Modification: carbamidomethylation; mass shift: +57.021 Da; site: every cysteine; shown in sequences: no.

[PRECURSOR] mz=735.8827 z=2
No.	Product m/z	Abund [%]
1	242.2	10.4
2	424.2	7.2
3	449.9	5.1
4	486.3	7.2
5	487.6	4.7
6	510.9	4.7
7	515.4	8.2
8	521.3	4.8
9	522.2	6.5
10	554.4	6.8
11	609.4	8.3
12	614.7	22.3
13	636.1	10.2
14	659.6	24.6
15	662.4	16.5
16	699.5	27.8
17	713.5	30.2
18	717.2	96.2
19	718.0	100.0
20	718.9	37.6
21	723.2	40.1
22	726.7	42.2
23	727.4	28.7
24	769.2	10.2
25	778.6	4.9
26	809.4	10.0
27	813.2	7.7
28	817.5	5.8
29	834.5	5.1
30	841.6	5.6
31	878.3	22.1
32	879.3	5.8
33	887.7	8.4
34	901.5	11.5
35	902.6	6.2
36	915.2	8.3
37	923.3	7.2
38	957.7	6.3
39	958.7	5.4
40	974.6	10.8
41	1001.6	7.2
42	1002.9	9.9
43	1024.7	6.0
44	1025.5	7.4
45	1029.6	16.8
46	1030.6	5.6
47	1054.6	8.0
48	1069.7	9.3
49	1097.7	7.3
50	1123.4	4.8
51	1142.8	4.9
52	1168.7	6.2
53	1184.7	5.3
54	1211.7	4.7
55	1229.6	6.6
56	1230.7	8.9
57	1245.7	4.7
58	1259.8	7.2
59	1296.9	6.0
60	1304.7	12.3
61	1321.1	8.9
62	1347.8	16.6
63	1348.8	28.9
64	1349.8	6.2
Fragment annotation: 242.2 [b2]; 424.2 [b4-18]; 515.4 [y8^2]; 522.2 [y4]; 609.4 [y5]; 726.7 [prec-18^2]; 834.5 [a7]; 901.5 [y7]; 902.6 [y7 M+1]; 1029.6 [y8]; 1030.6 [y8 M+1]; 1142.8 [y9]; 1211.7 [y10-18]; 1229.6 [y10]; 1296.9 [b11]
Proposed peptide: LQSIQYESYIAR (highly likely)
Modified residues: none
Formula: C66H103N17O21
Calculated mass: 1469.7514 Da
Matched intensity: 17%
Cleavages seen: 7 of 11
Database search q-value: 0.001

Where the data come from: Organism of origin: Populus tremula x Populus alba. Recorded for this sample: strain: INRA 717-1B4; material: leaf; extract: chitin bead affinity pull-down, SDS-PAGE gel slice in-gel tryptic digest. Enzymatic digestion was performed using trypsin. Instrument for these spectra: LTQ Orbitrap Velos. Fragment m/z values are accurate only to about 0.5.